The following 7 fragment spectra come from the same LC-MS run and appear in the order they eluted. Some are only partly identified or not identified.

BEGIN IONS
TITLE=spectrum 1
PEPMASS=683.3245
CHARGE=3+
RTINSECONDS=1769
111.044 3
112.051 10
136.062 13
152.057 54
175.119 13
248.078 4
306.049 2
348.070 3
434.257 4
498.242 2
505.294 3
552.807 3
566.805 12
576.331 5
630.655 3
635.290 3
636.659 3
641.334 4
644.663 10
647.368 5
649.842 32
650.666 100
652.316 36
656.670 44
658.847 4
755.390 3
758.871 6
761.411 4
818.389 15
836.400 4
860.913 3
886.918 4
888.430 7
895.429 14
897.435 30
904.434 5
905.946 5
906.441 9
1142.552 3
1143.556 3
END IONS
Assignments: y(1) = 175.119 | y(4) = 498.242 | y(6) = 652.316 | b(1) = 434.257 | b(2) = 505.294 | b(3) = 576.331 | b(4) = 647.368 | b(5) = 761.411 | b(8)++ = 566.805 | y(6)-NH3 = 635.290 | y(8)-H3PO4 = 818.389 | y(15)-H3PO4++ = 758.871 | b(10)-H3PO4++ = 649.842 | b(13)-H3PO4++ = 755.390 | precursor-H3PO4+++ = 650.666
Candidates, best first:
* (+304.21)-EAAANTNRPS(+79.97)PGGHER	very strong
Modified residues: a TMTpro tag on the N-terminus and phosphorylation on S10; Molecular formula: C74[13C]7H132N27[15N]2O31P; Mass error: -2.0 ppm; Explained intensity: 50%; Bond coverage: 9 of 15; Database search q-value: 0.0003

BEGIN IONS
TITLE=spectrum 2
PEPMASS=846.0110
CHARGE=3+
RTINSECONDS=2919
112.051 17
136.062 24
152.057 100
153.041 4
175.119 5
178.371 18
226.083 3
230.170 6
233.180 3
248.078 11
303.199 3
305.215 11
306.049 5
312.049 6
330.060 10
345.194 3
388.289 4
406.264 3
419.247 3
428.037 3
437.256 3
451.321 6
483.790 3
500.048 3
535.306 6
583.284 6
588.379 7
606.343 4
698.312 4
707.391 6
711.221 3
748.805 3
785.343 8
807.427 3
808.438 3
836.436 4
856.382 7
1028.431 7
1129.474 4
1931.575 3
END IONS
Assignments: y(1) = 175.119 | y(5) = 583.284 | y(6) = 698.312 | y(7) = 785.343 | y(8) = 856.382 | y(10) = 1028.431 | y(11) = 1129.474 | b(1) = 406.264 | b(2) = 535.306 | b(3) = 606.343 | b(4) = 707.391 | b(5) = 836.436 | a(5) = 808.438 | whole tag = 305.215
Candidates, best first:
* (+304.21)-TEATESS(+79.97)DSDTGDASDSSYAR	very weak
* (+304.21)-TEATESSDS(+79.97)DTGDASDSSYAR	very weak
* (+304.21)-TEATES(+79.97)SDSDTGDASDSSYAR	very weak

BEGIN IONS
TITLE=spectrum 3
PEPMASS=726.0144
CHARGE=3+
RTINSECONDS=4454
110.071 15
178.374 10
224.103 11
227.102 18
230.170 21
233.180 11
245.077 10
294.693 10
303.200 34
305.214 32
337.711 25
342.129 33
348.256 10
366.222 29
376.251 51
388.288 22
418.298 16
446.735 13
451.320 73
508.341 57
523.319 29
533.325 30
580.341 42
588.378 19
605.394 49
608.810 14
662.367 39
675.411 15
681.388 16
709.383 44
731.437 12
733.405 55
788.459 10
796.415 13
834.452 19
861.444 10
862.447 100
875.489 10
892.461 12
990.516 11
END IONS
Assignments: y(1) = 451.320 | y(2) = 508.341 | y(3) = 605.394 | y(3)++ = 303.200 | b(1) = 418.298 | b(2) = 533.325 | b(3) = 662.367 | b(4) = 733.405 | b(5) = 862.447 | y(4)-H3PO4++ = 337.711 | y(5)-H3PO4 = 731.437 | y(5)-H3PO4++ = 366.222 | y(6)-H3PO4 = 788.459 | y(7)-H3PO4 = 875.489 | y(8)-H3PO4 = 990.516 | y(10)-H3PO4++ = 608.810 | a(5) = 834.452 | internal EP = 227.102 | internal DE = 245.077 | internal PED = 342.129 | whole tag = 305.214
Candidates, best first:
* (+304.21)-LDEAEPEDSGGS(+79.97)PGK(+304.21)	very strong
Modified residues: a TMTpro tag on the N-terminus, phosphorylation on S12 and a TMTpro tag on K15; Molecular formula: C76[13C]14H145N18[15N]4O37P; Mass error: -0.7 ppm; Explained intensity: 65%; Bond coverage: 8 of 14; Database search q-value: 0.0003

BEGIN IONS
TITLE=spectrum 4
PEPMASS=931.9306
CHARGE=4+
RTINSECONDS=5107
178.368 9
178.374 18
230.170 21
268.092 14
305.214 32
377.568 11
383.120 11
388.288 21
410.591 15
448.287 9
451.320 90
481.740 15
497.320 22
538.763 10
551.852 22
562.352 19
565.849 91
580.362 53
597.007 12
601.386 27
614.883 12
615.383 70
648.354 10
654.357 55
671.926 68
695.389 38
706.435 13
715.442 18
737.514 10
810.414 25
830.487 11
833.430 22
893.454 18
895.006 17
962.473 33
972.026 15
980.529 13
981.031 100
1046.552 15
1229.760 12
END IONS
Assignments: y(1) = 451.320 | y(2) = 580.362 | y(3) = 695.389 | y(4) = 810.414 | b(1) = 737.514 | b(3)++ = 497.320 | b(4)++ = 565.849 | b(4)+++ = 377.568 | b(5) = 1229.760 | b(5)++ = 615.383 | b(5)+++ = 410.591 | b(6)++ = 671.926 | b(6)+++ = 448.287 | b(7)++ = 715.442 | b(9)++ = 830.487 | b(10)++ = 895.006 | b(10)+++ = 597.007 | b(12)++ = 981.031 | b(12)+++ = 654.357 | b(13)++ = 1046.552 | y(2)-H2O = 562.352 | y(5)-H3PO4 = 893.454 | b(7)-H2O++ = 706.435 | b(12)-H2O++ = 972.026 | whole tag = 305.214
Candidates, best first:
* (+304.21)-K(+304.21)QQHVISTEEGDMMETNS(+79.97)T(+79.97)DDEK(+304.21)	moderate
* (+304.21)-K(+304.21)QQHVISTEEGDMMET(+79.97)NST(+79.97)DDEK(+304.21)	very weak
* (+304.21)-K(+304.21)QQHVISTEEGDMMET(+79.97)NS(+79.97)TDDEK(+304.21)	very weak

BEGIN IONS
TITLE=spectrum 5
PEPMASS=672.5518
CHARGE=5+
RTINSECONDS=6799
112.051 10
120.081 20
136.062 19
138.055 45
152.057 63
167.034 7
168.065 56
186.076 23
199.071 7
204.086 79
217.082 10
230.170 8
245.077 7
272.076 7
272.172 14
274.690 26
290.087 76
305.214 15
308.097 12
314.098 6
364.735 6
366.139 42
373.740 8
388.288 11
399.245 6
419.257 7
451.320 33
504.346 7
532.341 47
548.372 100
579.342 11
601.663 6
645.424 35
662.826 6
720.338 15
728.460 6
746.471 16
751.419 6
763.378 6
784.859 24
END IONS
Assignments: y(1) = 451.320 | y(2) = 548.372 | y(2)++ = 274.690 | b(2) = 419.257 | b(3) = 532.341 | b(4) = 645.424 | b(5) = 746.471 | b(5)-H2O = 728.460 | a(3) = 504.346 | immonium F = 120.081 | whole tag = 305.214
Candidates, best first:
* (+304.21)-GGLLTSEEDSGFSTS(+79.97)PK(+304.21)DNSLPK(+304.21)	very weak
* (+304.21)-GGLLTSEEDSGFSTSPK(+304.21)DNS(+79.97)LPK(+304.21)	very weak
* (+304.21)-GGLLTS(+79.97)EEDSGFSTSPK(+304.21)DNSLPK(+304.21)	very weak
* (+304.21)-GGLLTSEEDS(+79.97)GFSTSPK(+304.21)DNSLPK(+304.21)	very weak

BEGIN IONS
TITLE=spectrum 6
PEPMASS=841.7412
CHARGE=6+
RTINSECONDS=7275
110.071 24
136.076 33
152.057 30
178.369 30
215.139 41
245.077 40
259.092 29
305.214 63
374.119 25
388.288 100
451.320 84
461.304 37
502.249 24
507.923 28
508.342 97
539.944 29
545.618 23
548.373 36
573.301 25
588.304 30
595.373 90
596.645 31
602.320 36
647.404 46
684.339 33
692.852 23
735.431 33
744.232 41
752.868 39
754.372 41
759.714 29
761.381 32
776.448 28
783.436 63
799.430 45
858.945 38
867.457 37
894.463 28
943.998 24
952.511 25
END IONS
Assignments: y(1) = 451.320 | y(2) = 508.342 | y(3) = 595.373 | y(5) = 783.436 | b(11)++ = 692.852 | b(12)++ = 761.381 | b(12)+++ = 507.923 | b(13)+++ = 545.618 | b(14)++ = 867.457 | b(15)+++ = 602.320 | b(16)++ = 952.511 | b(19)+++ = 759.714 | b(11)-NH3++ = 684.339 | b(12)-NH3++ = 752.868 | b(14)-NH3++ = 858.945 | b(15)-NH3++ = 894.463 | b(16)-NH3++ = 943.998 | internal ED = 245.077 | internal EE = 259.092 | internal EED = 374.119 | internal DVK(+304.21) = 647.404 | internal EDVK(+304.21) = 776.448 | immonium H = 110.071 | whole tag = 305.214
Candidates, best first:
* (+304.21)-C(+57.02)GSGPVHISGQHLVAVEEDAES(+79.97)EDEDEEDVK(+304.21)LLGMSGK(+304.21)	strong
Modified residues: a TMTpro tag on the N-terminus, carbamidomethylation on C1, phosphorylation on S22, a TMTpro tag on K31 and a TMTpro tag on K38; Molecular formula: C191[13C]21H342N49[15N]6O79PS2; Mass error: -2.1 ppm; Explained intensity: 62%; Bond coverage: 11 of 37; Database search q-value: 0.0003

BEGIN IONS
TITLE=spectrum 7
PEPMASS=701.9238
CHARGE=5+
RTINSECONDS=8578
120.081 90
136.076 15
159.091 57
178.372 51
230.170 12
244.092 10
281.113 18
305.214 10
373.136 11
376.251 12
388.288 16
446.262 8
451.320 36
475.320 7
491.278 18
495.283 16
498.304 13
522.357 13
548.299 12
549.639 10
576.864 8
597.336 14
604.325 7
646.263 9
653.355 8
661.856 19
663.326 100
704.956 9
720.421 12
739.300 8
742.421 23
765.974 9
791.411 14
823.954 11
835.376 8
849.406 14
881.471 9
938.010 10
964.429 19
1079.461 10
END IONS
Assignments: y(1) = 451.320 | y(2) = 522.357 | b(1) = 376.251 | b(2) = 491.278 | b(3) = 548.299 | b(4) = 663.326 | b(5) = 849.406 | b(6) = 964.429 | b(7) = 1079.461 | y(4)-H3PO4 = 720.421 | y(5)-H3PO4++ = 576.864 | y(8)-H3PO4++ = 791.411 | internal DQ = 244.092 | internal DQE = 373.136 | immonium F = 120.081 | immonium Y = 136.076 | immonium W = 159.091 | whole tag = 305.214
Candidates, best first:
* (+304.21)-ADGDWDDQEVLDYFS(+79.97)DK(+304.21)ES(+79.97)AK(+304.21)	strong
Modified residues: a TMTpro tag on the N-terminus, phosphorylation on S15, a TMTpro tag on K17, phosphorylation on S19 and a TMTpro tag on K21; Molecular formula: C129[13C]21H226N28[15N]6O57P2; Mass error: -0.2 ppm; Explained intensity: 61%; Bond coverage: 9 of 20

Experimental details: Sample from Mus musculus. Pancreas ground under liquid nitrogen, lysed with SDC, S-trap tryptic digestion, TMTpro 16-plex labelling, Fe-NTA phosphopeptide enrichment, nanoLC Orbitrap Fusion Lumos with FAIMS, DDA hrMS2. Sample conditions: material: pancreas tissue; extract: phosphopeptide enrichment (Fe-NTA). The protease used was trypsin. Mass spectrometer: Orbitrap Fusion Lumos. Fragmentation method: HCD.